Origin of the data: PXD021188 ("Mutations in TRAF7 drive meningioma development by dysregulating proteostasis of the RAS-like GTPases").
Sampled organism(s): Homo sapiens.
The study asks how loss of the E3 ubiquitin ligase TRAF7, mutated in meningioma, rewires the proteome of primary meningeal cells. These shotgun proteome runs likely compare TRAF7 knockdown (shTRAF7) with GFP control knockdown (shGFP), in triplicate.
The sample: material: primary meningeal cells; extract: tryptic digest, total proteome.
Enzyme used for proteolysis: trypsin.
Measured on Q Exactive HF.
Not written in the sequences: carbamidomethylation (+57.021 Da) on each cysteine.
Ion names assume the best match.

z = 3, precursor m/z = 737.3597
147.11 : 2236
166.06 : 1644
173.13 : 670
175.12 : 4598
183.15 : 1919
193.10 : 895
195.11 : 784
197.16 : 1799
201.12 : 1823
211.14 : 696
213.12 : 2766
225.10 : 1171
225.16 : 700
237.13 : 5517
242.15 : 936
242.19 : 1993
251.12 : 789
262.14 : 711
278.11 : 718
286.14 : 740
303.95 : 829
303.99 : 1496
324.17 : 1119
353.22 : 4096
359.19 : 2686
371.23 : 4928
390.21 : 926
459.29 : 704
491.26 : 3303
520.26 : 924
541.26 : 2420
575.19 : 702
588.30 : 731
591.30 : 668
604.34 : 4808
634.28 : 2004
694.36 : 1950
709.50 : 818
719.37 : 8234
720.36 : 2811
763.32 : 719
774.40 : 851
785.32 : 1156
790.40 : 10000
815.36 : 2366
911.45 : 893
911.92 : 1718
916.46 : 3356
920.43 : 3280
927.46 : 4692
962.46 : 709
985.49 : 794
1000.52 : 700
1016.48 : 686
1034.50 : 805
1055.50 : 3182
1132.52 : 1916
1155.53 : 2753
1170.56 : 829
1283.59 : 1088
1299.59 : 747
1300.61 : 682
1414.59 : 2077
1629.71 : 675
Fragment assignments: internal LS-CO = 173.13; y1 = 175.12; internal PL-CO = 183.15; internal LS = 201.12; internal PL = 211.14; b2-NH3 = 225.16; b2 = 242.19; b3-H2O = 353.22; b3 = 371.23; y3 = 390.21; y4 = 491.26; internal PLSQD = 541.26; y5 = 604.34; y6 = 719.37; y13-NH3^2 = 763.32; y7 = 790.40; y14^2 = 815.36; y16-NH3^2 = 911.92; y16^2 = 920.43; y8 = 927.46; y10 = 1170.56; y11 = 1299.59; y14 = 1629.71
Candidate: KLEPLSQDEDQHADLTQSR (prob. 0.99)
PTMs: none
Chemical formula: C91H148N28O36
Theoretical neutral mass: 2209.0611 Da
Matched intensity: 53%
Cleavages seen: 12 of 18
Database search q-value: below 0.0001
Source protein: Deoxyhypusine synthase (DHPS, P49366)
Residues: 73-91
Taxon: Homo sapiens
Measured neutral mass: 2209.057 Da
Stretches of unproven order: K1-L2, P4-L5, S6-D8, D10-Q11, Q17-S18